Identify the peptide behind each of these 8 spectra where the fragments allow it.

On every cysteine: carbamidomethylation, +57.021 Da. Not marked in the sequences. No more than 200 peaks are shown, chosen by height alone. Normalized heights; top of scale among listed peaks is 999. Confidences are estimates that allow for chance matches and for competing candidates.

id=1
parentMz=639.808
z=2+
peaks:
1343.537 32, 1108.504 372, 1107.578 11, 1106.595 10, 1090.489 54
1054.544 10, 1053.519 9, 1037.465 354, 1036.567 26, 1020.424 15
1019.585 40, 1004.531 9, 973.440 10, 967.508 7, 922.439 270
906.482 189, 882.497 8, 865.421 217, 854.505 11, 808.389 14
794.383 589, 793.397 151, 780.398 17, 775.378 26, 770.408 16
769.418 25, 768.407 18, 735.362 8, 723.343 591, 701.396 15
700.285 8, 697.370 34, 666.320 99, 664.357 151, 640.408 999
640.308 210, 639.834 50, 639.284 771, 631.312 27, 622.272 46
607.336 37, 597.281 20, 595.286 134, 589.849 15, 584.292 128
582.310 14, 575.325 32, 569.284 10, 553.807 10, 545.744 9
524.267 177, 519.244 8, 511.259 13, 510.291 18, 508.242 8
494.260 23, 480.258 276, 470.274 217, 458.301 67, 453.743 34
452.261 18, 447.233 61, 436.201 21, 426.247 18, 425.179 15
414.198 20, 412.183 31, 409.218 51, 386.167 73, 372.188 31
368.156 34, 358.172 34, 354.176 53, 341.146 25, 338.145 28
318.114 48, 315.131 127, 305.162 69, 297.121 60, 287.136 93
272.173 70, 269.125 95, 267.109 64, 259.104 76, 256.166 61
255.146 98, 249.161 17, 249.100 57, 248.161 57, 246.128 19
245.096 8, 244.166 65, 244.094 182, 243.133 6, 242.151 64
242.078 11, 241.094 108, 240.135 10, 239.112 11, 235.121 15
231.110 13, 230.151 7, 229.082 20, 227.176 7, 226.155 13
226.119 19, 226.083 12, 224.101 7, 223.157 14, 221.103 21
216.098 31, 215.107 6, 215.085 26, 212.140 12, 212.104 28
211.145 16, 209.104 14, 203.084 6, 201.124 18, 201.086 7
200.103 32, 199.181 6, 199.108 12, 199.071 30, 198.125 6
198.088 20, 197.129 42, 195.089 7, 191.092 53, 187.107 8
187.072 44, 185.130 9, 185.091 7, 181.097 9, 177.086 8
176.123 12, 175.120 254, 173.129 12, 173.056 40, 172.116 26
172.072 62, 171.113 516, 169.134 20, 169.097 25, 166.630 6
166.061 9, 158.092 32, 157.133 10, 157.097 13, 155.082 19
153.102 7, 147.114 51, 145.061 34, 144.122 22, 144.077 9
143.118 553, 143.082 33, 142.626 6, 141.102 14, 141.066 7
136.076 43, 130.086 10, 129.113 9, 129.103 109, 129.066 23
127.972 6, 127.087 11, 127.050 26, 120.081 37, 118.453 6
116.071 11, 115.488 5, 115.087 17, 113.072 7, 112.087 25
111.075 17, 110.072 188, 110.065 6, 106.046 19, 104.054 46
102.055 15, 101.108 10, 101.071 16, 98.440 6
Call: none found

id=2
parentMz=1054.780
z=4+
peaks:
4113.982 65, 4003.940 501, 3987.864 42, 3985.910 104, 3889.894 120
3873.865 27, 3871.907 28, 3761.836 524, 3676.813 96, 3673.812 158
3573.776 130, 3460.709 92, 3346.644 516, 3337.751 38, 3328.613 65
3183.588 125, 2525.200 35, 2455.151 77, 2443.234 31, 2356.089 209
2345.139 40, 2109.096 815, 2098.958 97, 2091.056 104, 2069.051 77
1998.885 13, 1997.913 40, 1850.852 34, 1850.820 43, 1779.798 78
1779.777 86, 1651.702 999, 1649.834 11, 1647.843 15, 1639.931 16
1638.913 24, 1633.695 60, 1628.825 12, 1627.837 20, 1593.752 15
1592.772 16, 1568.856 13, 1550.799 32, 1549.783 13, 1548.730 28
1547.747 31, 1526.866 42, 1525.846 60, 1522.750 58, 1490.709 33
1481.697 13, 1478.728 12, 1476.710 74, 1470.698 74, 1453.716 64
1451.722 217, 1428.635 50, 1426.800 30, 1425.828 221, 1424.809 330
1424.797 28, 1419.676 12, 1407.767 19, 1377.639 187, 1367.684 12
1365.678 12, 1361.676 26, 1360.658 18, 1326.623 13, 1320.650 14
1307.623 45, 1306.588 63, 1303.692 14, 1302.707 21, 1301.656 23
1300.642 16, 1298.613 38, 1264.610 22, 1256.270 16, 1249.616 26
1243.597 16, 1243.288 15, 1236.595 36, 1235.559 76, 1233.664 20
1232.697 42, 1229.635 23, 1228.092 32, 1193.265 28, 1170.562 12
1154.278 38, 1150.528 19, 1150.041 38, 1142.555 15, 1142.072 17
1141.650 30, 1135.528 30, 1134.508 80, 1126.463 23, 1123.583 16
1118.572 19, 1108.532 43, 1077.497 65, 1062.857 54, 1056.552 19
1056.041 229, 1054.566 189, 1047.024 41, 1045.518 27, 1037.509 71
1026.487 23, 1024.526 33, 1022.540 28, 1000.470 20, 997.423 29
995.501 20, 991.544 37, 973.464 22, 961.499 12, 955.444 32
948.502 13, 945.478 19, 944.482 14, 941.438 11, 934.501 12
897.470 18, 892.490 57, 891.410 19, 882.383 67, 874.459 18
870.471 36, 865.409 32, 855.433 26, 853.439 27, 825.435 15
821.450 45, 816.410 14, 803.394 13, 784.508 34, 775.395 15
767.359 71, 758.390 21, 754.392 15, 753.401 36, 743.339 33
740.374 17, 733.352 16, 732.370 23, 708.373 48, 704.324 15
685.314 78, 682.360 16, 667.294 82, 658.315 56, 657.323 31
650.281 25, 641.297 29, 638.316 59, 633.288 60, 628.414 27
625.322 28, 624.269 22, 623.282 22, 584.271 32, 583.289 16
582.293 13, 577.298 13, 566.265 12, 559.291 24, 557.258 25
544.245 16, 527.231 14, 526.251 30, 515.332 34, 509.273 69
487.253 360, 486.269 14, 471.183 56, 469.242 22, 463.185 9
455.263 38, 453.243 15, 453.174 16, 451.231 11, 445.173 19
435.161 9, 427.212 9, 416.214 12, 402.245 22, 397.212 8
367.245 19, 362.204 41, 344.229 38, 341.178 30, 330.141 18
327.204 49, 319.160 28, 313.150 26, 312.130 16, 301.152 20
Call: LVNQSTNLPLRPEDIAVGSLTFAKPEGLEEDDEEFNTK (high, 99%)
Theoretical neutral mass: 4215.0859 Da | Explained intensity: 39% | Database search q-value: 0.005
Assignments:
- int. NQS-H2O, 312.130
- b3+, 327.204
- int. NQS, 330.141
- y3+, 362.204
- int. PLR, 367.245
- int. PEGL, 397.212
- int. STNL, 416.214
- b4+, 455.263
- y4+, 509.273
- int. PEDIA, 526.251
- b6-H2O+, 625.322
- y5+, 638.316
- int. PLRPED, 708.373
- y6+, 767.359
- b8-NH3+, 853.439
- b8+, 870.471
- y7+, 882.383
- y8+, 997.423
- y9+, 1126.463
- y20++, 1150.041
- y22++, 1228.092
- y25++, 1377.639
- y27-H2O++, 1481.697
- y27++, 1490.709
- y14-H2O+, 1633.695
- y14+, 1651.702
- y15+, 1779.798
- y16+, 1850.820
- y17+, 1997.913
- y18+, 2098.958
- y21+, 2356.089
- y22+, 2455.151
- y30-H2O+, 3328.613
- y30+, 3346.644
- y32+, 3573.776
- y34+, 3761.836
- y35-H2O+, 3871.907
- y35+, 3889.894
- y36-H2O+, 3985.910
- y36+, 4003.940

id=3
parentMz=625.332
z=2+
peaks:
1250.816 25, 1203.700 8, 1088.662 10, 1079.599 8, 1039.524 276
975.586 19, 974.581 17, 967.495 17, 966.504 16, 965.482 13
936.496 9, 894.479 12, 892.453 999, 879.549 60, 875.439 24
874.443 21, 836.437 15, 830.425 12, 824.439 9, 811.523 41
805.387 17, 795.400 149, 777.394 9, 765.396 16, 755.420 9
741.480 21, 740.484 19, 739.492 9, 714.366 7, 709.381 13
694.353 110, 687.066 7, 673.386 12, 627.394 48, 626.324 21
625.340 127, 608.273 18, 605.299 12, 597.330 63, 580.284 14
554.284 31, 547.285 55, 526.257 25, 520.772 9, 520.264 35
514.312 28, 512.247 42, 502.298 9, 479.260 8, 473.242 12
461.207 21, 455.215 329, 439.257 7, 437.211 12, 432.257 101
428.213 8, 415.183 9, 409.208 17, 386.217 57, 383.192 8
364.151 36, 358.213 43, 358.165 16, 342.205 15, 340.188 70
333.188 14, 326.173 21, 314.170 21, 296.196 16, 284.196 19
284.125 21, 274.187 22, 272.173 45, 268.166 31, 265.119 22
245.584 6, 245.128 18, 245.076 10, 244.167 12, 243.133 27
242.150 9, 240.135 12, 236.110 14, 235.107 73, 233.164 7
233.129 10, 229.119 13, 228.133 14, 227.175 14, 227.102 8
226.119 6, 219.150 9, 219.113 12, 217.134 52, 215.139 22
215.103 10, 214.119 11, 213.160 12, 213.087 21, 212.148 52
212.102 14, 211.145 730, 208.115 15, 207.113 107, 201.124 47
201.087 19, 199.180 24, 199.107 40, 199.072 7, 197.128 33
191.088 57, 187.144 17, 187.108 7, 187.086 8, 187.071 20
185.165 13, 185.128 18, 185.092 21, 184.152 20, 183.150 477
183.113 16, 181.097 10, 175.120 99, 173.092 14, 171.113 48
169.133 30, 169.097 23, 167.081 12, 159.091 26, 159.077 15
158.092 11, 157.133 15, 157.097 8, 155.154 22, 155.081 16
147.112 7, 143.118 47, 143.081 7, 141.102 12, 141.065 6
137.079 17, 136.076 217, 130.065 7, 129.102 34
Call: VGGLAGTFTVGDR (very low, 35%); or another sequence or form (medium, 65%)
Assignments:
- a2+, 129.102
- b2+, 157.097
- y1-NH3+, 158.092
- y1+, 175.120
- b3+, 214.119
- y5+, 547.285
- y6+, 694.353
- y7-H2O+, 777.394
- y7+, 795.400

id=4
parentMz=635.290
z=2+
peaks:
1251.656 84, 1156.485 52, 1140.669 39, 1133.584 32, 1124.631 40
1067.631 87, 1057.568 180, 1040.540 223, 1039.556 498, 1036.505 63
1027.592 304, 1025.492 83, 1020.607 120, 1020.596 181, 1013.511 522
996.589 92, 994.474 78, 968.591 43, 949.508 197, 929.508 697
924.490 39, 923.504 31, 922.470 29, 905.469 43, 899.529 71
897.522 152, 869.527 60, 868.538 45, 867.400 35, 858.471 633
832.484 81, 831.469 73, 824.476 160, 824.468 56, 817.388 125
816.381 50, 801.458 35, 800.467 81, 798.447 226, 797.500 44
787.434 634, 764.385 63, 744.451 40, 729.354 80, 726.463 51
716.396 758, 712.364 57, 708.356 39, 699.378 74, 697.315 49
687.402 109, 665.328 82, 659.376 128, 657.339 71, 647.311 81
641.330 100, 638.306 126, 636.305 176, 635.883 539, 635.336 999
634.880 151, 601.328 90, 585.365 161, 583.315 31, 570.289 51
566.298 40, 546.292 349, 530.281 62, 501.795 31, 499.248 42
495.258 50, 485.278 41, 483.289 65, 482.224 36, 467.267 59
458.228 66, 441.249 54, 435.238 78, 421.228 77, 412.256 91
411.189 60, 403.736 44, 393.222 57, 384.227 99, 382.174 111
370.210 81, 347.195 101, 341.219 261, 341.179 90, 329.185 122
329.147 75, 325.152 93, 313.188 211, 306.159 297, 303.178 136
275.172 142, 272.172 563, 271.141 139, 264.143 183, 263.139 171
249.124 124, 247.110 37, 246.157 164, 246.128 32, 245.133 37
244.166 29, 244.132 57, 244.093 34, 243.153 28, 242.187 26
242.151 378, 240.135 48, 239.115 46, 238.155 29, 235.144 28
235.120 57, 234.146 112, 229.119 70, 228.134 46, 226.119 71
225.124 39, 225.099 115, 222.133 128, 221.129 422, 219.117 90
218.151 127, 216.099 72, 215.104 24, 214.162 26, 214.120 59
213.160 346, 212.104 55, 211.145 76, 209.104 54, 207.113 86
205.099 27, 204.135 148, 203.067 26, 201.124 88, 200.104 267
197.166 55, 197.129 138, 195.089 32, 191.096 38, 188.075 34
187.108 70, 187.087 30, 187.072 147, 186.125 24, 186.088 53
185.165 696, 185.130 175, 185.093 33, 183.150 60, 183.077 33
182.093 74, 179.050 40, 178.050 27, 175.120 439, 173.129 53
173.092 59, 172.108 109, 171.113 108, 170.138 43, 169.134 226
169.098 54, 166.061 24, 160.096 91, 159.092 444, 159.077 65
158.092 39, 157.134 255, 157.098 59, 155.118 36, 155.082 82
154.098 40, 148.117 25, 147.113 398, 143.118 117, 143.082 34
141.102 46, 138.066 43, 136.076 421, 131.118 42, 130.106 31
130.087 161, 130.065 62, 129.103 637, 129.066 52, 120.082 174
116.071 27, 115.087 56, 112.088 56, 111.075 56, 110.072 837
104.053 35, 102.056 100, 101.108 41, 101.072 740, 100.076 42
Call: unassigned

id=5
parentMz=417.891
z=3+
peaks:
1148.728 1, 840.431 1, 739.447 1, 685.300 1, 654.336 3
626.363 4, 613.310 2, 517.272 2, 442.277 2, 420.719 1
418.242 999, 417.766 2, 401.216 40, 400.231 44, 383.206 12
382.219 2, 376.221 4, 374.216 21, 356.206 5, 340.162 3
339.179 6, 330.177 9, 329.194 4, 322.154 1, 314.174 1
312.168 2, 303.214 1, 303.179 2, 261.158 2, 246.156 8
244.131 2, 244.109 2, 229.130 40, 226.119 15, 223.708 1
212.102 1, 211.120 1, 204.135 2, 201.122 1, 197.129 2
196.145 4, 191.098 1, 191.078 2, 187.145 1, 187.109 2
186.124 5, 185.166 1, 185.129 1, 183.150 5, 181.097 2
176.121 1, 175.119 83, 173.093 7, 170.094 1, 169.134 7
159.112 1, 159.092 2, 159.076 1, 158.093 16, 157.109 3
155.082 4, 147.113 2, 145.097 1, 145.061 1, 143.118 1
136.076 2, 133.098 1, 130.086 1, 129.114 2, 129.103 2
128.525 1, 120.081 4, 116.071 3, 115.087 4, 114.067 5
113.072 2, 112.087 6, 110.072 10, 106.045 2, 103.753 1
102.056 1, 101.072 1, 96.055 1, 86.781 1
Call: none found

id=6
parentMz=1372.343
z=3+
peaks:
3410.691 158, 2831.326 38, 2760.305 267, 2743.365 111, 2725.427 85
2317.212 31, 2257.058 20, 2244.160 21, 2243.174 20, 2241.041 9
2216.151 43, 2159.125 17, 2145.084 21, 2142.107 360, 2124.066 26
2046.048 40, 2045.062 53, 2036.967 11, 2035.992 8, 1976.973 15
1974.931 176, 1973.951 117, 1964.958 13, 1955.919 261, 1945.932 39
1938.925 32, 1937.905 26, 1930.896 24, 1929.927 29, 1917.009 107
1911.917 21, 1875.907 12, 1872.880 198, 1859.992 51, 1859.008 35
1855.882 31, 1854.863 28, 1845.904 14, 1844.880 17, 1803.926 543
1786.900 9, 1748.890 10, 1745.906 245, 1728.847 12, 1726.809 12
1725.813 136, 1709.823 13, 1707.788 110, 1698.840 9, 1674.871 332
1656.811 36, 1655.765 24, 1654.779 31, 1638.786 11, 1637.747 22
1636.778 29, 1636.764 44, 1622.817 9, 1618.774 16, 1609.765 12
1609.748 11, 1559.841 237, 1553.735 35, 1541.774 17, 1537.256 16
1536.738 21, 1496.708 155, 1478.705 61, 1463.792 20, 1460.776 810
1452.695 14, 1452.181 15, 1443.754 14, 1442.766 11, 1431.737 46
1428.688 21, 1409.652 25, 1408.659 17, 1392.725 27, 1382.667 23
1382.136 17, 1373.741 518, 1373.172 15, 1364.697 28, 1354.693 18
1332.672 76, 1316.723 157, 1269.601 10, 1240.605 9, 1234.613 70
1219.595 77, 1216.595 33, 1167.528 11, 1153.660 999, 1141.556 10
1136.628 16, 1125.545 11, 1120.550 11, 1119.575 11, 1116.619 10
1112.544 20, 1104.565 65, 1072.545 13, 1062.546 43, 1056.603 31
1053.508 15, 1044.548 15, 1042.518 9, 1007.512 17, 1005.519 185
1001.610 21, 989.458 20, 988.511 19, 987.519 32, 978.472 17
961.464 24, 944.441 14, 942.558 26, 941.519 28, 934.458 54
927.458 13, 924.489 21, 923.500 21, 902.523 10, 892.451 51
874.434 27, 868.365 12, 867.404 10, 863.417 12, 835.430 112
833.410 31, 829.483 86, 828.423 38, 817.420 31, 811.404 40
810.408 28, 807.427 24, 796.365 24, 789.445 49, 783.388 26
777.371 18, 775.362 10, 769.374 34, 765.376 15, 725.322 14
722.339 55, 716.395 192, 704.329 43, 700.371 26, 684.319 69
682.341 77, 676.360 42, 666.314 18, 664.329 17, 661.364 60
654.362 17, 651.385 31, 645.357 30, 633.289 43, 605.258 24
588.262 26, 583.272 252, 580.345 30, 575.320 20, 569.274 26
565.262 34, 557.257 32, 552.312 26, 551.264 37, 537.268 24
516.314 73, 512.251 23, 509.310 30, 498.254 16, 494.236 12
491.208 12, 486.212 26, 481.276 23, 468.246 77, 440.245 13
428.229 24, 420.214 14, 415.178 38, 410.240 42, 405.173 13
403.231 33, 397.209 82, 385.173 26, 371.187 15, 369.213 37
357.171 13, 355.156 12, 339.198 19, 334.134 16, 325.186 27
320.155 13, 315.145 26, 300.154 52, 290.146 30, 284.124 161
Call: EVAGIDHIGIGGDFDGTAFTPADLADVSGYPNLIAELLDR (high, 99%)
Theoretical neutral mass: 4114.0171 Da | Explained intensity: 56% | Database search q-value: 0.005
Assignments:
- int. PAD, 284.124
- y2+, 290.146
- b3+, 300.154
- int. PNL, 325.186
- b4+, 357.171
- int. TPAD, 385.173
- int. PADL, 397.209
- y3+, 403.231
- int. PADLA, 468.246
- int. PNLIA, 509.310
- y4+, 516.314
- int. PADLAD, 583.272
- y5+, 645.357
- b14-H2O++, 682.341
- b7-H2O+, 704.329
- y6+, 716.395
- b7+, 722.339
- b16++, 777.371
- b8-H2O+, 817.420
- y7+, 829.483
- b8+, 835.430
- b18++, 863.417
- b9-H2O+, 874.434
- b9+, 892.451
- y8+, 942.558
- b20-H2O++, 978.472
- y18++, 987.519
- b11-H2O+, 1044.548
- y9+, 1056.603
- b11+, 1062.546
- b12+, 1119.575
- y10-NH3+, 1136.628
- y10+, 1153.660
- b13-H2O+, 1216.595
- b13+, 1234.613
- b26-H2O++, 1269.601
- y11+, 1316.723
- y13-H2O+, 1442.766
- y13-NH3+, 1443.754
- y13+, 1460.776
- b15-H2O+, 1478.705
- b15+, 1496.708
- b16+, 1553.735
- y14+, 1559.841
- b17-H2O+, 1636.764
- b17+, 1654.779
- y15+, 1674.871
- b18-H2O+, 1707.788
- b18+, 1725.813
- b18+ isotope, 1726.809
- y16+, 1745.906
- a19+, 1844.880
- b19-H2O+, 1854.863
- b19-H2O+ isotope, 1855.882
- y17+, 1859.008
- b19+, 1872.880
- a20+, 1945.932
- b20-H2O+, 1955.919
- b20+, 1973.951
- y19+, 2045.062
- y20-H2O+, 2124.066
- y20+, 2142.107
- y21+, 2243.174
- y21+ isotope, 2244.160
- b23+, 2257.058

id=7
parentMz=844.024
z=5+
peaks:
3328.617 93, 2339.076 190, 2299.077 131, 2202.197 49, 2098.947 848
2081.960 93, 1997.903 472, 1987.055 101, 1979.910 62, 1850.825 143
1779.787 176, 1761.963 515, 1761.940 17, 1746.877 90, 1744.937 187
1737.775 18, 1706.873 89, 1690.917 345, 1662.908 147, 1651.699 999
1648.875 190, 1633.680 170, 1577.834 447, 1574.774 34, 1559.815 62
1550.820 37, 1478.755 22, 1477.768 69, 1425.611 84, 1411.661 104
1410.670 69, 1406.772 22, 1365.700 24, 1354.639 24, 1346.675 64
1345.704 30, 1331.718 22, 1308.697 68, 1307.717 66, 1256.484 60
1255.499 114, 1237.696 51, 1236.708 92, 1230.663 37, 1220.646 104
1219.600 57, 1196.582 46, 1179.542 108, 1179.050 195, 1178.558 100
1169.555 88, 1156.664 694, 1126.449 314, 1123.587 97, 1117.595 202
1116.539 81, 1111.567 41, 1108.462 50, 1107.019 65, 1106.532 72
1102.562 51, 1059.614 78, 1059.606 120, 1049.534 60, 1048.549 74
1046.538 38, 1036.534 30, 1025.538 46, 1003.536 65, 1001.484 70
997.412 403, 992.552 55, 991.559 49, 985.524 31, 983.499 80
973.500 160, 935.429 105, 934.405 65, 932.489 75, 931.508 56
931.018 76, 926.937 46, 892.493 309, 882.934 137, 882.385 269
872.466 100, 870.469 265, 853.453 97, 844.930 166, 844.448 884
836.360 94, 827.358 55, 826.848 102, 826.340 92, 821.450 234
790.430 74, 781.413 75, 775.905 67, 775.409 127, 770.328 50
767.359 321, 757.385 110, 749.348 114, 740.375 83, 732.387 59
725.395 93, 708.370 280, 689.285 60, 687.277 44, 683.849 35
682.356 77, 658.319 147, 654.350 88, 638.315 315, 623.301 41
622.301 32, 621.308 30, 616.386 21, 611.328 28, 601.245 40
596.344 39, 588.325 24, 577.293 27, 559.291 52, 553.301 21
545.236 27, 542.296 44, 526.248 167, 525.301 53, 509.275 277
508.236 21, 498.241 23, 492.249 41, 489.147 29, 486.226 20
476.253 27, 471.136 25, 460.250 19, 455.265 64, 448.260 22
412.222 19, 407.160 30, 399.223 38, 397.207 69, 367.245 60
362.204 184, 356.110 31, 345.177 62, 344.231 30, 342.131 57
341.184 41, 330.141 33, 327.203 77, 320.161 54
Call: LVNQSTNLPLRPEDIAVGSLTFAKPEGLEEDDEEFNTK (high, 99%)
Theoretical neutral mass: 4215.0859 Da | Explained intensity: 54% | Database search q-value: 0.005
Assignments:
- int. TFA, 320.161
- b3+, 327.203
- int. NQS, 330.141
- int. PED, 342.131
- y3-NH3+, 345.177
- y3+, 362.204
- int. PLR, 367.245
- int. PEGL, 397.207
- int. DIAV, 399.223
- int. KPEG, 412.222
- int. TFAK, 448.260
- b4+, 455.265
- int. EEDD, 489.147
- y4-NH3+, 492.249
- y4+, 509.275
- int. PEDIA, 526.248
- b5+, 542.296
- y5+, 638.315
- int. PLRPED, 708.370
- y6-H2O+, 749.348
- b7+, 757.385
- y6+, 767.359
- b8-NH3+, 853.453
- b8+, 870.469
- b16-H2O++, 872.466
- y7+, 882.385
- b17++, 931.018
- y8+, 997.412
- y19++, 1106.532
- y9+, 1126.449
- y21++, 1178.558
- y21++ isotope, 1179.050
- y21++ 2nd isotope, 1179.542
- b11+, 1236.708
- y10+, 1255.499
- y12+, 1425.611
- b14-H2O+, 1559.815
- b14+, 1577.834
- y14-H2O+, 1633.680
- y14+, 1651.699
- b15+, 1690.917
- b16-NH3+, 1744.937
- b16+, 1761.963
- y15+, 1779.787
- y16+, 1850.825
- y17-H2O+, 1979.910
- b19-H2O+, 1987.055
- y17+, 1997.903
- y18+, 2098.947
- b21-NH3+, 2202.197
- y20+, 2299.077
- y21-NH3+, 2339.076
- y30-H2O+, 3328.617

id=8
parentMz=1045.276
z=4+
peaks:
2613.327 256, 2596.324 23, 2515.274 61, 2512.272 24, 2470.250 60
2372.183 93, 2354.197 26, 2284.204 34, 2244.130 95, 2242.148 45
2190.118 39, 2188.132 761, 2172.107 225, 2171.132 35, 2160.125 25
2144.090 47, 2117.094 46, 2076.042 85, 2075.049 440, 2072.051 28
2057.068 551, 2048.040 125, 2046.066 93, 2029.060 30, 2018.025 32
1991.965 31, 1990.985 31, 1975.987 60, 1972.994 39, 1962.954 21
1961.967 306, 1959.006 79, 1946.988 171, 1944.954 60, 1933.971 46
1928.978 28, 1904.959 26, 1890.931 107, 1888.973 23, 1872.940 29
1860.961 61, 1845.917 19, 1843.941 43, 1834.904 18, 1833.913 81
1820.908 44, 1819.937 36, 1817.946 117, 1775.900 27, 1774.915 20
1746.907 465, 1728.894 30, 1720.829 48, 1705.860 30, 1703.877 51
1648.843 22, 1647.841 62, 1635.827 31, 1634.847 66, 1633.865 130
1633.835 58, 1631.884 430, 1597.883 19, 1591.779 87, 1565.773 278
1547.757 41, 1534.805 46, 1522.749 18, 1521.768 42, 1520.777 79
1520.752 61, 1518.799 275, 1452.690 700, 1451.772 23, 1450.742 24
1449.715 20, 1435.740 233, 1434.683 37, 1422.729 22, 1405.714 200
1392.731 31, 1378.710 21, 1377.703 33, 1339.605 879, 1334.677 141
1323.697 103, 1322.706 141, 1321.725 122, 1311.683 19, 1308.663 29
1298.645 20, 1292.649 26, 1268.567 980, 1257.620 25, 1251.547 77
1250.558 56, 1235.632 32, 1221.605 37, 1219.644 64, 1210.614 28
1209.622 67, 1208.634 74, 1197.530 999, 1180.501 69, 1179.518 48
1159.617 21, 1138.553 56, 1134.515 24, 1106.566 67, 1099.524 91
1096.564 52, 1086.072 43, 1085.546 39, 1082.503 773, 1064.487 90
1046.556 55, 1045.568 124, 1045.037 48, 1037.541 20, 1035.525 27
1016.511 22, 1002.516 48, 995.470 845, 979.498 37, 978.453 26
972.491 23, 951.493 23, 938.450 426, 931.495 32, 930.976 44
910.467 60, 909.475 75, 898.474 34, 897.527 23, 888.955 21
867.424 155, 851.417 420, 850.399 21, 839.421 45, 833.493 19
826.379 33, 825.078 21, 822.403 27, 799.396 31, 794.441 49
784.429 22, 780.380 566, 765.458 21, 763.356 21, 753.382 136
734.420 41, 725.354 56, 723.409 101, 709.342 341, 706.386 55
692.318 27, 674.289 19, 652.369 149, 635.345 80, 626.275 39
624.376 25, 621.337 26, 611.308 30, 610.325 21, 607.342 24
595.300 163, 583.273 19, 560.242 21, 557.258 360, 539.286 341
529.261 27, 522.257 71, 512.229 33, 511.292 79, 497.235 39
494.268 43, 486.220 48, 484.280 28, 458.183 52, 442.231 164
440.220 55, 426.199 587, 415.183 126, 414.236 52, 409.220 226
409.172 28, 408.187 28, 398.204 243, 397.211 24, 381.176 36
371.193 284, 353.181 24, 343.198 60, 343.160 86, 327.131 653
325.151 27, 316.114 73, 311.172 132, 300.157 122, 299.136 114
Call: AAVEADPVNPEYVVHALDALLPDNVILAADSGSAANWYAR (high, 99%)
Theoretical neutral mass: 4177.0756 Da | Explained intensity: 60% | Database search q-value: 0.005
Assignments:
- int. AVE, 300.157
- int. PVN, 311.172
- int. EAD, 316.114
- int. PDN, 327.131
- a4+, 343.198
- b4-H2O+, 353.181
- b4+, 371.193
- y3+, 409.220
- a5+, 414.236
- int. VEAD, 415.183
- int. DPVN, 426.199
- b5+, 442.231
- a6+, 529.261
- int. PDNVI, 539.286
- b6+, 557.258
- y4+, 595.300
- y12-NH3++, 626.275
- int. PDNVIL, 652.369
- y5-NH3+, 692.318
- y5+, 709.342
- b8+, 753.382
- y6-NH3+, 763.356
- y6+, 780.380
- b9-NH3+, 850.399
- y7+, 851.417
- b9+, 867.424
- y8+, 938.450
- y9-NH3+, 978.453
- y9+, 995.470
- y10-H2O+, 1064.487
- y10+, 1082.503
- y11-H2O+, 1179.518
- y11-NH3+, 1180.501
- y11+, 1197.530
- y12-H2O+, 1250.558
- y12-NH3+, 1251.547
- b24++, 1257.620
- y12+, 1268.567
- b25-NH3++, 1298.645
- y13+, 1339.605
- y14-H2O+, 1434.683
- y14+, 1452.690
- y15-H2O+, 1547.757
- y15+, 1565.773
- b15+, 1591.779
- b17+, 1775.900
- b18+, 1890.931
- a19+, 1933.971
- b19-NH3+, 1944.954
- b19+, 1961.967
- b20+, 2075.049
- b20+ isotope, 2076.042
- a21+, 2160.125
- b21+, 2188.132
- b25+, 2613.327

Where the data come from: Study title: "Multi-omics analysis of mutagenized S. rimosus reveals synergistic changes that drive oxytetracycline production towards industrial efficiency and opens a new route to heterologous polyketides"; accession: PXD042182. Biological source: Streptomyces rimosus subsp. rimosus. Multi-omics comparison of wild-type Streptomyces rimosus with a classical-mutagenesis oxytetracycline hyperproducer, and a derivative in which the oxytetracycline cluster was deleted, grown in mannitol minimal medium. Label-free proteomes were taken during the oxytetracycline production phase (24 h) in biological triplicates. The runs here are MaxQuant peak-list partitions that each contain spectra from all samples. Digested with trypsin. The peptides were measured on Q Exactive HF. Fragment peaks have been charge-reduced to 1+ wherever their charge could be determined.